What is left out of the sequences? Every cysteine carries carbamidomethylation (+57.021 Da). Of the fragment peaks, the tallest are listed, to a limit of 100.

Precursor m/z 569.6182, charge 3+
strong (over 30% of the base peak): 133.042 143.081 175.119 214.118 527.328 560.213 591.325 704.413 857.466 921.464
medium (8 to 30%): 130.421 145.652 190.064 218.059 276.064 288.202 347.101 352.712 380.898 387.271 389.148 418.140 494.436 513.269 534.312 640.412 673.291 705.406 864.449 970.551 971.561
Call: AAAACDLLGCLGM[Oxidation]VIR (0.99)
Mods: oxidation on M13 | Chemical formula: C70H123N21O22S3 | Calculated monoisotopic mass: 1705.8314 Da | Neutral mass: 1705.833 Da
Fragment ions: C(cam) immonium at 133.042, b2 at 143.081, y1 at 175.119, GC-CO internal at 190.064, b3 at 214.118, GC internal at 218.059, CD internal at 276.064, y2 at 288.202, ACD internal at 347.101, y6++ at 352.712, y3 at 387.271, CDL internal at 389.148, AACD internal at 418.140, y5-CH4SO at 527.328, y4 at 534.312, b6 at 560.213, y5 at 591.325, y6-CH4SO at 640.412, b7 at 673.291, y6 at 704.413, y6 M+1 at 705.406, y8-CH4SO at 857.466, y7 at 864.449, y8 at 921.464, y9-CH4SO at 970.551, y9-CH4SO M+1 at 971.561

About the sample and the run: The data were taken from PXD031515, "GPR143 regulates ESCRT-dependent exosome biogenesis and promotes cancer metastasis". The sample comes from Homo sapiens. What were the spectra measured on? Q Exactive.